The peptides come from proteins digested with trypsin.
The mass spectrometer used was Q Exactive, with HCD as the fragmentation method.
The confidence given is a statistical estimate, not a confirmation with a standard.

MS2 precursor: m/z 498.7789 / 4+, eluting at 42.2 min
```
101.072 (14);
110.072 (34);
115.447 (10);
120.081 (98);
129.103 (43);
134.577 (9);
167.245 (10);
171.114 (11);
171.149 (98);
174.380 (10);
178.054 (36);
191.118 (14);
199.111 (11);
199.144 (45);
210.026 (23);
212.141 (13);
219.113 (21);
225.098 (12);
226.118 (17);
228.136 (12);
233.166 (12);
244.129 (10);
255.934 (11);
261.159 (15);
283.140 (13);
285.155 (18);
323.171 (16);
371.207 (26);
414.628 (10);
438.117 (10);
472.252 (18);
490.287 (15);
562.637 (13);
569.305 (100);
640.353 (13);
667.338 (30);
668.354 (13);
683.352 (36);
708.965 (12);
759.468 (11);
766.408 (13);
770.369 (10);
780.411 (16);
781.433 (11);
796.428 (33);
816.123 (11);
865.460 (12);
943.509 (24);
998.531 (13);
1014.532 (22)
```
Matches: {"VVDKTPPQLAFLNPTHSK": "90%"}
Modifications: none
Chemical formula: C91H146N24O26
Precursor mass error: +1.2 ppm
Share of listed intensity explained: 68%
Cleavages seen: 8 of 17
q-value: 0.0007
Residues the ladder does not order: D3-L9, H16-K18
Peak labels:
- imm Q, 101.072
- imm H, 110.072
- imm F, 120.081
- y1-H2O, 129.103
- a2, 171.149
- AF-CO internal, 191.118
- b2, 199.144
- AF internal, 219.113
- HS internal, 225.098
- PQ internal, 226.118
- LN internal, 228.136
- FL-CO internal, 233.166
- DK internal, 244.129
- FL internal, 261.159
- y5²⁺, 285.155
- PPQ internal, 323.171
- y3, 371.207
- y4, 472.252
- y5, 569.305
- y12-NH3²⁺, 668.354
- y6, 683.352
- y7, 796.428
- y8, 943.509
- y9, 1014.532